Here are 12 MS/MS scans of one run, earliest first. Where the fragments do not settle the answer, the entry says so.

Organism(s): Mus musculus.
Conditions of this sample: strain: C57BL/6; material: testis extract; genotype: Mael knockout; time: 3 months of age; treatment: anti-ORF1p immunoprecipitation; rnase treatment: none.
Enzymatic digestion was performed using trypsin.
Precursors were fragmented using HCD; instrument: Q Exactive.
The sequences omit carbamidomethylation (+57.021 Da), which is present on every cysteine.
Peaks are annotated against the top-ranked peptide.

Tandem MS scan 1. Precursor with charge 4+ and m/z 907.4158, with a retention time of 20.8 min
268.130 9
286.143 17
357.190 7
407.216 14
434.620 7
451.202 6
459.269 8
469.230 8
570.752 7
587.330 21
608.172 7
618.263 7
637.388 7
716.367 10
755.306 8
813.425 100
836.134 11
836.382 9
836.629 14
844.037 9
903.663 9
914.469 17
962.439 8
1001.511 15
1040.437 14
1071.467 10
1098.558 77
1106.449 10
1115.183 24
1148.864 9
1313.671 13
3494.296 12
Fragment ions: y4 at 459.269; y5 +Q at 587.330; y6 +E at 716.367; y7 +P at 813.425; y7++ at 407.216; y8 +T at 914.469; y9 +S at 1001.511; y10 +P at 1098.558; y12 +KS at 1313.671; y31++++ at 836.134; b3 +SPT at 286.143; b10 at 1040.437; y18-H2O++ at 962.439; b3-H2O at 268.130; y31++++ isotope at 836.382; y31++++ 2nd isotope at 836.629
Potential peptides:
1) SPTPQNQDGDTMVEKGSDHSSDKSPSTPEQGVQR [probable]
Calculated mass: 3625.6187 Da
Protein's organism: Mus musculus

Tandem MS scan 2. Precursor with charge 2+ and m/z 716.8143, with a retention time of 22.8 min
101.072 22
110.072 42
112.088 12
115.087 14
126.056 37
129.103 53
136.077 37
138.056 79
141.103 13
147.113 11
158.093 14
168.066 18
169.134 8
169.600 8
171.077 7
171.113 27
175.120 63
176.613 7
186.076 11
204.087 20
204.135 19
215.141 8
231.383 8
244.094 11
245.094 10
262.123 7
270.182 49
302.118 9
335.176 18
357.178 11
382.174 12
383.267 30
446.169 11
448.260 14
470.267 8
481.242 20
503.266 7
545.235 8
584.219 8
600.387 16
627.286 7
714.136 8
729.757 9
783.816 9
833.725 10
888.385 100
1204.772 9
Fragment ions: y1 +R at 175.120; y8 at 888.385; b5 at 446.169; b6 +V at 545.235; y1-NH3 at 158.093; b5-CH4SO at 382.174; b6-CH4SO at 481.242; int. GPM(ox) at 302.118; Imm-R-NH3 at 112.088
Potential peptides:
1) SGGPM(ox)VPGCGPNMR [possible]

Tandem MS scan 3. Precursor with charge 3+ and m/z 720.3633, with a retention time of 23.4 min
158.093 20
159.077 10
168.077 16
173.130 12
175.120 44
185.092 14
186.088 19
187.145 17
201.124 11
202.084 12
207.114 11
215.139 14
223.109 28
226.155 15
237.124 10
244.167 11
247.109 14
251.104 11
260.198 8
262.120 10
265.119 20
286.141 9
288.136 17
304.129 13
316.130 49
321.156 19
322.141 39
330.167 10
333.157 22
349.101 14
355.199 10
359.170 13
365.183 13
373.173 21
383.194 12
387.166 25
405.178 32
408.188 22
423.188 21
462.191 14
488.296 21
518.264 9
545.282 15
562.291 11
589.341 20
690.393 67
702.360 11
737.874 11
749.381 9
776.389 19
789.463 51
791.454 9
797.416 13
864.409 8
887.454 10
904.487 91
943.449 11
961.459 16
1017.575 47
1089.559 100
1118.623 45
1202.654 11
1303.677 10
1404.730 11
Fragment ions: y6 at 749.381; y7 +D at 864.409; y9 +PK at 1089.559; y9++ at 545.282; y12 +TTI at 1404.730; b2 +QG at 186.088; b3 +F at 333.157; y5-H2O++ at 288.136; b2-H2O at 168.077; b3-NH3 at 316.130; b4-NH3 at 387.166; a2 at 158.093; int. AYS-H2O at 304.129; int. AYS at 322.141; int. AYST at 423.188
Potential peptides:
1) QGFAYSTTTIPKDRETSEK [probable]
Calculated mass: 2158.0542 Da

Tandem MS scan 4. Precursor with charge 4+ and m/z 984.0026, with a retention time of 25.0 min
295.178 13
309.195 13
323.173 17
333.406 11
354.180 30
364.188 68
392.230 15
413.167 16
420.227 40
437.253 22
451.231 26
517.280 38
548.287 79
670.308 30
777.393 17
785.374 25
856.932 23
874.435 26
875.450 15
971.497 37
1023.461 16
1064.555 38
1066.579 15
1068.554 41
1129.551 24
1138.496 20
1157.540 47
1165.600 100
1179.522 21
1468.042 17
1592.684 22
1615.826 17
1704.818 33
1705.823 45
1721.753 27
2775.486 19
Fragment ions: y7 at 777.393; y8 +P at 874.435; y9 +P at 971.497; y10 +P at 1068.554; y11 +P at 1165.600; y15 at 1615.826; y16++ +P at 856.932; b10 at 1157.540; b15 at 1704.818; a10 at 1129.551; int. QPP at 323.173; int. PQQ at 354.180; int. QPPP at 420.227; int. QQPP at 451.231; int. PPPPQ at 517.280; int. PPPQQ at 548.287; b15 isotope at 1705.823
Potential peptides:
1) GNYNRAPQQQPPPQQPPPPQPPPQQPPPPPSYSPAR [probable]
Calculated mass: 3931.9507 Da
Protein's organism: Mus musculus

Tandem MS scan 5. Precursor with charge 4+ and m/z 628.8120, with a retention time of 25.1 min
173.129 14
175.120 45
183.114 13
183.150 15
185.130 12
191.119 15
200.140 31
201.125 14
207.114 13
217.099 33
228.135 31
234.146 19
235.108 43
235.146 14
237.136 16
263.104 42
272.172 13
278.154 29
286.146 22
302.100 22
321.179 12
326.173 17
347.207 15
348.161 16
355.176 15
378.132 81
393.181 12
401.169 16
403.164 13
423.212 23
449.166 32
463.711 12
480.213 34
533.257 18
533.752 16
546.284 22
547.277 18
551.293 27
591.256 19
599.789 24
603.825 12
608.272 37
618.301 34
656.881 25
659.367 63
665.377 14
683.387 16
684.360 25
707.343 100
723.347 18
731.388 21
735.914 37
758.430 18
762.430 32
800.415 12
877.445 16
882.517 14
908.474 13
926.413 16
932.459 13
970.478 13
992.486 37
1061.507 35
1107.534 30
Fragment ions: y1 +R at 175.120; y4 +AYH at 546.284; y5 +I at 659.367; y6 +V at 758.430; y10++ at 603.825; b3 +M(ox)SI at 348.161; b8-CH4SO at 723.347
Potential peptides:
1) M(ox)SIASSHGGHPLDVPDHVIAYHR [probable]
Calculated mass: 2511.2077 Da
Probably mixed in: NREFALSNEHYSLSSK (3+), giving y2 at 234.146; y3 at 321.179; b5 at 618.301; y6 at 684.360; b6 at 731.388; b8 at 932.459; b9 at 1061.507

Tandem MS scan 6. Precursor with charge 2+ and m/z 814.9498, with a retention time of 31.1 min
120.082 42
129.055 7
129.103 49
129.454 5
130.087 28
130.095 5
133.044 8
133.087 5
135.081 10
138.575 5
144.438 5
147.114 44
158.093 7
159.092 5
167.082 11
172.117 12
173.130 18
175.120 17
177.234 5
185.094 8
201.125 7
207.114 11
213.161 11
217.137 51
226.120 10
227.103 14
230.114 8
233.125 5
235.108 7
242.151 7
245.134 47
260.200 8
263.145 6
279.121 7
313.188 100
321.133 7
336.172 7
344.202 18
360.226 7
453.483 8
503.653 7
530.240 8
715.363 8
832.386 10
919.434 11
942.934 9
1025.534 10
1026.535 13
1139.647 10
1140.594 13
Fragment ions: y1 +K at 147.114; y2 +I at 260.200; b2 +ML at 245.134; b3 +V at 344.202; y1-H2O at 129.103; y1-NH3 at 130.087; a2 at 217.137; Imm-F at 120.082
Potential peptides:
1) MLVFLGHTNVEQIK [probable]
Calculated mass: 1627.8756 Da
Protein's organism: Mus musculus

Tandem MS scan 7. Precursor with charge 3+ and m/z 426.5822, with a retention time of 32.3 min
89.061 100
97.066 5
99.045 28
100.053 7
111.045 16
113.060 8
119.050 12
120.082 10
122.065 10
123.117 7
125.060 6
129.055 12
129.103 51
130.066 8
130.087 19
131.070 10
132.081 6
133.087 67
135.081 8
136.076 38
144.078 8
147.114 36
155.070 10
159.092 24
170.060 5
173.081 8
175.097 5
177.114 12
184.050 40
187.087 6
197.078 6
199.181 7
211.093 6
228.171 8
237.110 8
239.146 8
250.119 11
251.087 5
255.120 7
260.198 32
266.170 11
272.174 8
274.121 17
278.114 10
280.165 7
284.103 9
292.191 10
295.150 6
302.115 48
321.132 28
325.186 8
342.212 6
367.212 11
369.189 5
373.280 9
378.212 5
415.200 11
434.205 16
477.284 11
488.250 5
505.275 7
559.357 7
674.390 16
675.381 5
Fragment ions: y1 +K at 147.114; y2 +L at 260.198; y3 +I at 373.280; y4 +W at 559.357; y5 +D at 674.390; b2 +VK at 228.171; b3 +N at 342.212; b4 +Y at 505.275; y1-H2O at 129.103; y1-NH3 at 130.087; b3-NH3 at 325.186; b4-NH3 at 488.250; a4 at 477.284; int. DWI at 415.200; Imm-Y at 136.076; Imm-W at 159.092
Potential peptides:
1) VKNYVDWILK [confident]
Calculated mass: 1276.7180 Da

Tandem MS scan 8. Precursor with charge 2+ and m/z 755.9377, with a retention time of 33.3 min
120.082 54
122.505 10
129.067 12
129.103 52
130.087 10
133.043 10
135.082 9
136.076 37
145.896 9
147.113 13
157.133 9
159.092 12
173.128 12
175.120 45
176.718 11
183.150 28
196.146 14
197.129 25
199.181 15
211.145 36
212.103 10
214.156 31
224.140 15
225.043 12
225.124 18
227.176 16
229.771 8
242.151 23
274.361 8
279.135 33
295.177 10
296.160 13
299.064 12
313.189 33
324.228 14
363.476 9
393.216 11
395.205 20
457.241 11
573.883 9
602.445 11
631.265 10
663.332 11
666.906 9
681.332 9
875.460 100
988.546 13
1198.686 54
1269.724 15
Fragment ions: y1 +R at 175.120; y9 at 875.460; y10 +L at 988.546; y12 +PL at 1198.686; y13 +A at 1269.724; b2 +QL at 242.151; b3 +A at 313.189; b2-H2O at 224.140; b2-NH3 at 225.124; b3-H2O at 295.177; b3-NH3 at 296.160; b4-NH3 at 393.216; a2 at 214.156; int. PLL at 324.228
Potential peptides:
1) QLAPLLPSLASSASR [probable]
Calculated mass: 1509.8515 Da
Protein's organism: Mus musculus

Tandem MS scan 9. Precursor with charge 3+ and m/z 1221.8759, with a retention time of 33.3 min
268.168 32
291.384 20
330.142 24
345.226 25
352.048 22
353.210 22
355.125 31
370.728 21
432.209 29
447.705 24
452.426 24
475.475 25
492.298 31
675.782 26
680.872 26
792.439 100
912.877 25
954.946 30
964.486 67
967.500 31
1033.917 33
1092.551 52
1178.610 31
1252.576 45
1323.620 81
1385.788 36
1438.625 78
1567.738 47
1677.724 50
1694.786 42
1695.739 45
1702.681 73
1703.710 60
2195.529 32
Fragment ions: y3 +AVR at 345.226; y4 +F at 492.298; y7++ +GGV at 353.210; y8 +S at 792.439; y10 +GD at 964.486; y11 +Q at 1092.551; y12 +C at 1252.576; y13 +A at 1323.620; y14 +D at 1438.625; y16 +QQ at 1694.786; b4 at 432.209; b15 at 1702.681; b32++ at 1695.739; y16-NH3 at 1677.724; int. PAV at 268.168; int. SQN at 330.142
Potential peptides:
1) KDTSPFSQNMFCSGDPAVQQDACQGDSGGVFAVR [probable]
Calculated mass: 3662.5824 Da

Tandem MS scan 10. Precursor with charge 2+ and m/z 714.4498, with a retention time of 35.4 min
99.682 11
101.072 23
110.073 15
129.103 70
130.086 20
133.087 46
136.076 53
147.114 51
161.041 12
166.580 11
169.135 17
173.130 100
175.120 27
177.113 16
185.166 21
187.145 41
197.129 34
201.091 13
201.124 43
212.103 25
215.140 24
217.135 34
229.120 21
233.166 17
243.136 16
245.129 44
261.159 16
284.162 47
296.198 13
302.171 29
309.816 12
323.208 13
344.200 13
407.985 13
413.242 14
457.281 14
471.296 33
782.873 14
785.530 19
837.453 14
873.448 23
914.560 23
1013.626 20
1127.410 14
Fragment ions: y1 +K at 147.114; y7 at 785.530; y8 +E at 914.560; y9 +V at 1013.626; b2 +TV at 201.124; b3 +T at 302.171; y1-H2O at 129.103; y1-NH3 at 130.086; b3-H2O at 284.162; a2 at 173.130; int. LVEA at 413.242; Imm-Q at 101.072
Potential peptides:
1) TVTLVEAIKQVVK [confident]
Calculated mass: 1426.8759 Da
Protein's organism: Mus musculus

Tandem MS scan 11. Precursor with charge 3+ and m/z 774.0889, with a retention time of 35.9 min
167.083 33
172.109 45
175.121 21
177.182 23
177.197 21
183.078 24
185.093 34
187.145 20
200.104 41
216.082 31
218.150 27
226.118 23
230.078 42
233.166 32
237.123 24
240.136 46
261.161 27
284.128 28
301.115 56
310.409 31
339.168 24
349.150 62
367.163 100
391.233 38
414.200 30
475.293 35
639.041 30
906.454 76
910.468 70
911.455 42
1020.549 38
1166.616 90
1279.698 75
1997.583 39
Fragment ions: y2 +KA at 218.150; y4 +KE at 475.293; y8 at 906.454; y10 +FL at 1166.616; y11 +I at 1279.698; b2 +QA at 200.104; b2-NH3 at 183.078; b3-NH3 at 284.128; b9-H2O at 910.468; b9-NH3 at 911.455; a2 at 172.109; int. DN at 230.078; int. IF-CO at 233.166; int. IF at 261.161; int. ADN at 301.115; int. IADN at 414.200
Potential peptides:
1) QATTIIADNIIFLSDQTKEKA [probable]
Calculated mass: 2319.2322 Da
Protein's organism: Mus musculus

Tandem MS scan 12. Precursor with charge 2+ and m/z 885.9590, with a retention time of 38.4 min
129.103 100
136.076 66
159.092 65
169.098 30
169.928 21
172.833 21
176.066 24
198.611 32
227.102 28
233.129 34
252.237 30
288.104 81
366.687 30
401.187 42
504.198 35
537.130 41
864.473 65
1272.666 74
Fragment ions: y8 at 864.473; b2 +(ac)-MN at 288.104; b3 +L at 401.187; Imm-Y at 136.076
Potential peptides:
1) (ac)-MNLVPYFPPPGQNVR [possible]